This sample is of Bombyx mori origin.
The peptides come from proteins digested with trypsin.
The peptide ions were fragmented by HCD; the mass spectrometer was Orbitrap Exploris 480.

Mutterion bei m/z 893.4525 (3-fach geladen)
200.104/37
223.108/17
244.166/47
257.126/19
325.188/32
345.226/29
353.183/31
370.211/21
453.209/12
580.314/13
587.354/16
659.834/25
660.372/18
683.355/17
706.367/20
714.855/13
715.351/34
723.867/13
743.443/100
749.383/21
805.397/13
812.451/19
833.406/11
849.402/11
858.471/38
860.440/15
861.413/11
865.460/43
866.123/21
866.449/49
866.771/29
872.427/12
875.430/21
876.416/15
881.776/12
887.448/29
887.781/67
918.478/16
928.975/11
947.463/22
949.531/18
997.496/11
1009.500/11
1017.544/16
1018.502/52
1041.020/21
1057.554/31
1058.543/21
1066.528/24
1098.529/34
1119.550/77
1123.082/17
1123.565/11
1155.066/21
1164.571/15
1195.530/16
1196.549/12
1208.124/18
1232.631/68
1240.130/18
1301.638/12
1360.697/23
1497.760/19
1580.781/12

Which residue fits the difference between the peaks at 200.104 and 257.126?
Peak-to-peak difference 57.022; matches glycine (G), residue mass 57.021.

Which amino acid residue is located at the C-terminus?
Arginine (R).

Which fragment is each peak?
743.443: y7 | 1119.550: y10 | 1232.631: y11 | 887.781: p-NH3^3 | 1018.502: y9 | 858.471: y8 | 200.104: b2 | 1098.529: y19^2 | 715.351: b13-NH3^2 | 353.183: b4-NH3 | 887.448: p-H2O^3 | 345.226: y3 | 659.834: b12^2 | 1066.528: y19-CH4SO^2 | 1360.697: y12 | 370.211: b4 | 1155.066: y20^2 | 749.383: y13^2 | 1041.020: y18^2 | 1497.760: y13 | 257.126: b3 | 1240.130: y22^2 | 1208.124: y22-CH4SO^2 | 1123.082: y20-CH4SO^2 | 918.478: b9-NH3 | 587.354: y5 | 1017.544: b10-NH3 | 1164.571: b11-NH3 | 723.867: b13^2 | 580.314: b6-H2O | 714.855: b13-H2O^2 | 1580.781: y14-CH4SO | 453.209: int(IDSH) | 872.427: y15^2 | 1301.638: b12-NH3 | 928.975: y16^2 | 997.496: y17^2

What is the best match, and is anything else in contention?
QAGLIDSHLVM(ox)HQLTC(cam)N(deam)GVLEGIR
Match probability: 0.99

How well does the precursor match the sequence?
Computed m/z 893.4511, giving +1.5 ppm error.

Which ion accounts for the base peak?
m/z 743.443: y7, the last 7 residues (GVLEGIR), charge 1+.

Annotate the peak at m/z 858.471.
That peak, m/z 858.471, is y8: the last 8 residues (NGVLEGIR), charge 1+.

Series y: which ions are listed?
y3, y5, y7, y8, y9, y10, y11, y12, y13, y15, y16, y17, y18, y19, y20 and y22.